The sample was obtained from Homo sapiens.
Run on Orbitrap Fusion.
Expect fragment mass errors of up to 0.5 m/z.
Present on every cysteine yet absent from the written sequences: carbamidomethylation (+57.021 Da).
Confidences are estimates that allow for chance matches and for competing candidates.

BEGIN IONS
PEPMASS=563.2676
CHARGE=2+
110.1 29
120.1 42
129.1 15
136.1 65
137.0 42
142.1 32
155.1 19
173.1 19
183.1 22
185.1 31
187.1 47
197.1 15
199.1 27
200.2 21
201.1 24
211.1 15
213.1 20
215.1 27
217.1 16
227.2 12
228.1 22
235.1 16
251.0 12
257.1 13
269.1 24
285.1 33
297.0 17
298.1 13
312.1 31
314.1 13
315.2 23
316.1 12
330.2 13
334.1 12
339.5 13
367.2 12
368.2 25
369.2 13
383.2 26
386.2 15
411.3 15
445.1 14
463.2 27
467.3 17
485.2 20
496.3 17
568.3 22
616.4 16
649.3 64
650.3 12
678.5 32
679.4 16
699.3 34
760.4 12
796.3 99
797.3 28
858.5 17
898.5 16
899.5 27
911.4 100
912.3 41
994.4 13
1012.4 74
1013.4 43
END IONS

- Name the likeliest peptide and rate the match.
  {"ITDFGEFMR(+10)": "confident, 99%"}

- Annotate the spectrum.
  120.1 is immonium F | 185.1 is y1 | 187.1 is a2 | 197.1 is b2-H2O | 215.1 is b2 | 312.1 is b3-H2O | 316.1 is y2 | 330.2 is b3 | 445.1 is y3-H2O | 463.2 is y3 | 649.3 is y5 | 650.3 is y5+i | 796.3 is y6 | 797.3 is y6+i | 911.4 is y7 | 912.3 is y7+i | 994.4 is y8-H2O | 1012.4 is y8 | 1013.4 is y8+i

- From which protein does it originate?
  Integrator complex subunit 13 (INTS13, Q9NVM9), residues 415 to 423.

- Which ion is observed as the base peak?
  You are looking at y7 at m/z 911.4, which corresponds to the last 7 residues (DFGEFMR), charge 1+.

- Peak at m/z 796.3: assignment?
  m/z: 796.3 | Ion: y6 | Description: the last 6 residues (FGEFMR), charge 1+